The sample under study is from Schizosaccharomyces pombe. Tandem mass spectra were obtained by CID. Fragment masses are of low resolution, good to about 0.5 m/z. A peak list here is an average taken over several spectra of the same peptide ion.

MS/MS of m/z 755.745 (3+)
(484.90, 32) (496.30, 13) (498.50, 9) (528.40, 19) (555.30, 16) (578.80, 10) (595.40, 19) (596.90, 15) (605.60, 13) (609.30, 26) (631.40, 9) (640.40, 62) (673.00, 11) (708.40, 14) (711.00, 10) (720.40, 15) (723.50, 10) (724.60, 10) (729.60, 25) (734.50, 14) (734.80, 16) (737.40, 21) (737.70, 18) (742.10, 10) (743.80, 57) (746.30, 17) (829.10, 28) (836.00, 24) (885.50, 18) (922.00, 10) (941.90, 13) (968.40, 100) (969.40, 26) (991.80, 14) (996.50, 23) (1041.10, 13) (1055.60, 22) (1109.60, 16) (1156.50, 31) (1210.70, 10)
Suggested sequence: AIVVLVQC[+57.0215]IITSPYVGEFEK - very strong
Modifications: carbamidomethylation on C8 | Chemical formula: C105H169N23O30S | Explained intensity: 70% | Source protein: Probable eukaryotic translation initiation factor 5 (tif5, Q09689) | Protein's organism: Schizosaccharomyces pombe | Order taken from the database: A1-I2, C8-I9, P13-Y14, G16-E17, F18-K20
Peaks accounted for:
- y8²⁺, 484.90
- b5, 496.30
- y9²⁺, 528.40
- b10²⁺, 555.30
- y10²⁺, 578.80
- b6, 595.40
- b11-H2O²⁺, 596.90
- y5, 609.30
- b12-H2O²⁺, 640.40
- y6, 708.40
- b7, 723.50
- b15²⁺, 829.10
- y14²⁺, 836.00
- y15²⁺, 885.50
- b17²⁺, 922.00
- y16²⁺, 941.90
- y8, 968.40
- y8 iso1, 969.40
- y17²⁺, 991.80
- b9, 996.50
- y18²⁺, 1041.10
- y9, 1055.60
- b10, 1109.60
- y10, 1156.50
- b11, 1210.70